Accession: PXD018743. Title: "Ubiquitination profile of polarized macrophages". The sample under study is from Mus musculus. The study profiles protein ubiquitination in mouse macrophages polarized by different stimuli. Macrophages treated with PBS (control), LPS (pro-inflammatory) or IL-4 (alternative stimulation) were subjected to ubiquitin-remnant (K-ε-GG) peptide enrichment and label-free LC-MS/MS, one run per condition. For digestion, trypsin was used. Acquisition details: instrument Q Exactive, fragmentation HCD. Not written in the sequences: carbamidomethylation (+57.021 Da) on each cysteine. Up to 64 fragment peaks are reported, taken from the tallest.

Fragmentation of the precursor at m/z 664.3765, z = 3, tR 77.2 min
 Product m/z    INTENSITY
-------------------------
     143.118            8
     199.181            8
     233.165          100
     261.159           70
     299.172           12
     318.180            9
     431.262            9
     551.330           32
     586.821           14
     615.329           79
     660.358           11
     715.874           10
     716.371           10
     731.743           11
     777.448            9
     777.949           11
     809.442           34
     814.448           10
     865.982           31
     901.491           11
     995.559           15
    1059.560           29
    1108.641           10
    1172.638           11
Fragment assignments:
615.329,y5+
814.448,y7+
901.491,y8+
1059.560,y10+
1172.638,y11+
586.821,y11++
660.358,y12++
809.442,y15++
865.982,y16++
261.159,b2+
431.262,b4+
551.330,y5-CH4SO+
995.559,y10-CH4SO+
1108.641,y11-CH4SO+
715.874,y13-NH3++
777.448,b15-NH3++
233.165,a2+
299.172,int(GLQ)
318.180,int(FLG)
716.371,y13-NH3++ isotope
777.949,b15-NH3++ isotope
Call: FLLGLQFLGTSAKPPM(ox)VR
Reliability: 0.99
Mods: oxidation on M16
Mass error: +0.1 ppm
Share of listed intensity explained: 95%
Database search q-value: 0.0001
Species: Mus musculus